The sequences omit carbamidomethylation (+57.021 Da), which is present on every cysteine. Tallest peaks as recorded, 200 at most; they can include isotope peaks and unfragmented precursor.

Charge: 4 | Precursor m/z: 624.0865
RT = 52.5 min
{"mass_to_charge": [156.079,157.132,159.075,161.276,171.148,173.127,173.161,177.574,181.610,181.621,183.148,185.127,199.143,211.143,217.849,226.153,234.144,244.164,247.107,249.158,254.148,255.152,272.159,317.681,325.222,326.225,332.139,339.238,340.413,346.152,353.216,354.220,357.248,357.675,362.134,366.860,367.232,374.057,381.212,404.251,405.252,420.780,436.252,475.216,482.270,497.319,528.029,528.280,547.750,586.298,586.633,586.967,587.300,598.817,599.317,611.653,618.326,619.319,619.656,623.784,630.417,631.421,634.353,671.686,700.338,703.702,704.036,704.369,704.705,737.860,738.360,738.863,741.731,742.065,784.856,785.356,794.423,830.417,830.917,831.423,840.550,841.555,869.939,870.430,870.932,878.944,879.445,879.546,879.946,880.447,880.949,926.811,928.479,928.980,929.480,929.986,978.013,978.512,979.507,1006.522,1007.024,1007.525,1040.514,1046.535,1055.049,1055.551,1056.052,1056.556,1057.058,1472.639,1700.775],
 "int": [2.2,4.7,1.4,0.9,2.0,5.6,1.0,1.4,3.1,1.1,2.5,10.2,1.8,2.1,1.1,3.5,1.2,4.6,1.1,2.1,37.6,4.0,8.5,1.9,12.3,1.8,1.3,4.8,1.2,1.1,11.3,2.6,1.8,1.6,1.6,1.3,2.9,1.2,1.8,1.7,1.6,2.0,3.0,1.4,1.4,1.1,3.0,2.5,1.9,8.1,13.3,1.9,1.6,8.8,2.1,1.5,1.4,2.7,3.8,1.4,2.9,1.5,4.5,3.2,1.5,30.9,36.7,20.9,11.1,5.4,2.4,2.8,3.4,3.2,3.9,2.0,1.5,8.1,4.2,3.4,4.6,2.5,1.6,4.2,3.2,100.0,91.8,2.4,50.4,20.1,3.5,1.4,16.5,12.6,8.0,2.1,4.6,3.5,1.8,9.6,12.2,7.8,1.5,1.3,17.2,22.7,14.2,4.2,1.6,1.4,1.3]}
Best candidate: LASLPGVVPGKYDRPNGCLLNPR
Chance of being right: 99%
Monoisotopic mass: 2492.3322 Da
Cleavages seen: 10 of 22
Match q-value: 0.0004
Precursor neutral mass: 2492.317 Da
Peak identities:
598.817: y10²⁺
737.860: y12²⁺
830.417: y14²⁺
878.944: y15²⁺
586.298: y15³⁺
928.479: y16²⁺
619.319: y16³⁺
978.013: y17²⁺
1006.522: y18²⁺
1055.049: y19²⁺
703.702: y19³⁺
185.127: b2
272.159: b3
482.270: y4-NH3
869.939: y15-H2O²⁺
870.430: y15-NH3²⁺
1046.535: y19-NH3²⁺
254.148: b3-H2O
367.232: b4-H2O
157.132: a2
244.164: a3
159.075: int(AS)
171.148: int(VV-CO)
183.148: int(LP-CO)
199.143: int(VV)
211.143: int(LP)
353.216: int(PGVV)
255.152: b3-H2O+i
354.220: int(PGVV)+i
586.633: y15³⁺+i
586.967: y15³⁺+2i
587.300: y15³⁺+3i
599.317: y10²⁺+i
619.656: y16³⁺+i
704.036: y19³⁺+i
704.369: y19³⁺+2i
704.705: y19³⁺+3i
738.360: y12²⁺+i
738.863: y12²⁺+2i
830.917: y14²⁺+i
831.423: y14²⁺+2i
870.932: y15-NH3²⁺+i
879.445: y15²⁺+i
879.946: y15²⁺+2i
880.447: y15²⁺+3i
928.980: y16²⁺+i
929.480: y16²⁺+2i
929.986: y16²⁺+3i
978.512: y17²⁺+i
1007.024: y18²⁺+i
1007.525: y18²⁺+2i
1055.551: y19²⁺+i
1056.052: y19²⁺+2i
1056.556: y19²⁺+3i

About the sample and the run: Peptides were generated by digestion with trypsin. MS/MS on Orbitrap Fusion Lumos, fragmentation by HCD.